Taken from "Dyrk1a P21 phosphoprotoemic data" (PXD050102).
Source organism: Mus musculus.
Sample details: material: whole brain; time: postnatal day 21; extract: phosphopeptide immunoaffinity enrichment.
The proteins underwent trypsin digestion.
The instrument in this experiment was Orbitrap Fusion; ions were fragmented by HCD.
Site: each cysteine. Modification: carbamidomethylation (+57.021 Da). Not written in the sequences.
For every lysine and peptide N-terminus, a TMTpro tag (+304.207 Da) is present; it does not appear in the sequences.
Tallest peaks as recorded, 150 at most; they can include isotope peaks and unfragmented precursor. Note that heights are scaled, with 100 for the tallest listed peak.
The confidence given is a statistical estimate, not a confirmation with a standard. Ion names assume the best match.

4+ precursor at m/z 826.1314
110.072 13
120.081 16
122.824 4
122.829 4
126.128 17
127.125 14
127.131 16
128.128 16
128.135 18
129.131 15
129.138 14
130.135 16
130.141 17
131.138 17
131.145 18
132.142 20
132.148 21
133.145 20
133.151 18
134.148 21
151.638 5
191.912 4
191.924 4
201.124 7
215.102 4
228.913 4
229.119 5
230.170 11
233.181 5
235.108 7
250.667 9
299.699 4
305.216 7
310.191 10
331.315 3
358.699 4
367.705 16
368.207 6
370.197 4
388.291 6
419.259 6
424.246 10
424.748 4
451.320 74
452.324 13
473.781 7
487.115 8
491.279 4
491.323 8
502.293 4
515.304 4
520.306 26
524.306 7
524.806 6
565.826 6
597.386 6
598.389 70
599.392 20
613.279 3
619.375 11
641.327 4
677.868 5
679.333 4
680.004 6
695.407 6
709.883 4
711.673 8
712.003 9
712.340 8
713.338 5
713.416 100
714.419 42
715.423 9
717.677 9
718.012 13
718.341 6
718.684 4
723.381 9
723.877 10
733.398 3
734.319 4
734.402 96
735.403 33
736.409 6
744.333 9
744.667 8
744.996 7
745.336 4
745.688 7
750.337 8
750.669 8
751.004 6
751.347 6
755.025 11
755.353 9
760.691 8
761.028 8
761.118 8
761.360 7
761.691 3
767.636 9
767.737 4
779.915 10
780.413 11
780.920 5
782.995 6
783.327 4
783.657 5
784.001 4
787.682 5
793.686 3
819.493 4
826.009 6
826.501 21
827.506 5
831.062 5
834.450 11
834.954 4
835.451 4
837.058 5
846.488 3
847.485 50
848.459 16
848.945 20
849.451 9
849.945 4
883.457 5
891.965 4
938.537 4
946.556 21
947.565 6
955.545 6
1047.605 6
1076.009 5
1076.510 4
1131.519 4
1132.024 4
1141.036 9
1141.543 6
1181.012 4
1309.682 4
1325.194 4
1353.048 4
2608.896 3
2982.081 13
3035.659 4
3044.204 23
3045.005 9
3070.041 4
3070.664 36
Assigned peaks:
immonium H	110.072
immonium F	120.081
reporter	126.128
reporter	127.125
reporter	127.131
reporter	128.128
reporter	128.135
reporter	129.131
reporter	129.138
reporter	130.135
reporter	130.141
reporter	131.138
reporter	131.145
reporter	132.142
reporter	132.148
reporter	133.145
reporter	133.151
reporter	134.148
int TV	201.124
int VD	215.102
int DL	229.119
y2++	299.699
cleaved tag	305.216
b1+	419.259
y1+	451.320
y1+ isotope	452.324
b2-H2O+	502.293
b2+	520.306
y2+	598.389
y2+ isotope	599.392
b3+	619.375
y3-H2O+	695.407
y3+	713.416
y3+ isotope	714.419
y3+ 2nd isotope	715.423
b10++	723.381
b10++ isotope	723.877
b4+	734.402
b4+ isotope	735.403
b4+ 2nd isotope	736.409
b11++	779.915
b11++ isotope	780.413
b11++ 2nd isotope	780.920
b17+++	782.995
b17+++ isotope	783.327
b17+++ 2nd isotope	783.657
a5+	819.493
b5+	847.485
b13-NH3++	883.457
b13++	891.965
b6+	946.556
b6+ isotope	947.565
y5+	955.545
b7+	1047.605
Putative peptide: NTVDLVTTCHIHSS(ph)S(ph)DDEIDFK [75%]; or NTVDLVTTCHIHS(ph)SS(ph)DDEIDFK [10%]; or NTVDLVTTCHIHS(ph)S(ph)SDDEIDFK [10%]
Observed mass: 3300.496 Da